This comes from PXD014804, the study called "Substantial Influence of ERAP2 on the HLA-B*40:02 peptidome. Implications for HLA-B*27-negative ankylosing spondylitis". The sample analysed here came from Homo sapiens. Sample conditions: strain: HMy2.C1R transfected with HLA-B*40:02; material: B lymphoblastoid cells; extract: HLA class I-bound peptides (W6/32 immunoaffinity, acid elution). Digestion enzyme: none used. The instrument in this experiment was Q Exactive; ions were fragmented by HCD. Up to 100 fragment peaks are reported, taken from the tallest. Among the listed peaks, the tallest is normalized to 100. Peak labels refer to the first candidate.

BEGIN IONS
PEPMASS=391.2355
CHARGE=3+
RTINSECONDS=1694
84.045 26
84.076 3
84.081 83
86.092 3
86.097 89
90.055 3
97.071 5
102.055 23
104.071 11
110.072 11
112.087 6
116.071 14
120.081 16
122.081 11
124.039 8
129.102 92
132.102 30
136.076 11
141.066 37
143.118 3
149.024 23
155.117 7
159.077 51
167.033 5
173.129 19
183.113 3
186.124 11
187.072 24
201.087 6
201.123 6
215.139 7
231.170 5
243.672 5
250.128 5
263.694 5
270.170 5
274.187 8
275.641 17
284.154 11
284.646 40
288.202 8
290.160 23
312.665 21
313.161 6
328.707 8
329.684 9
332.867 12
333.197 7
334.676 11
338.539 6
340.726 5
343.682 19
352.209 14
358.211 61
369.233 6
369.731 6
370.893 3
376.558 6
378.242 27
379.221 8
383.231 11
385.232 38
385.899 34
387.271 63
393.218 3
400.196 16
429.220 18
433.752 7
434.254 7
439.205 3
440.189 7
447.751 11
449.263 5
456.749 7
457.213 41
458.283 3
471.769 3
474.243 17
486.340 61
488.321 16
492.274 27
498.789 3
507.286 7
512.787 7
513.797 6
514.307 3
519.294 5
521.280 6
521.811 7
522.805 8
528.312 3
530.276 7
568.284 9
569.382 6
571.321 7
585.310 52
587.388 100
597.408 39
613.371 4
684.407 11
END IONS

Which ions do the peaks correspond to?
274.187 (y2 +RV); 387.271 (y3 +I); 486.340 (y4 +V); 243.672 (y4^2+); 587.388 (y5 +T); 400.196 (b3 +REN); 457.213 (b4 +G); 585.310 (b5 +K); 343.682 (b6^2+ +T); 393.218 (b7^2+ +V); 569.382 (y5-H2O); 378.242 (y7-NH3^2+); 439.205 (b4-H2O); 440.189 (b4-NH3); 568.284 (b5-NH3); 284.154 (b5-H2O^2+); 284.646 (b5-NH3^2+); 334.676 (b6-H2O^2+); 519.294 (b9-NH3^2+); 429.220 (a4); 385.232 (precursor-H2O^3+); 84.045 (imm. E-H2O); 84.081 (imm. K-NH3); 86.097 (imm. L/I); 102.055 (imm. E); 112.087 (imm. R-NH3)

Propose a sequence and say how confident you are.
RENGKTVIRV [99%]

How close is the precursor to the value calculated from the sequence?
The calculated m/z equals 391.2350; accordingly, the error equals +1.2 ppm.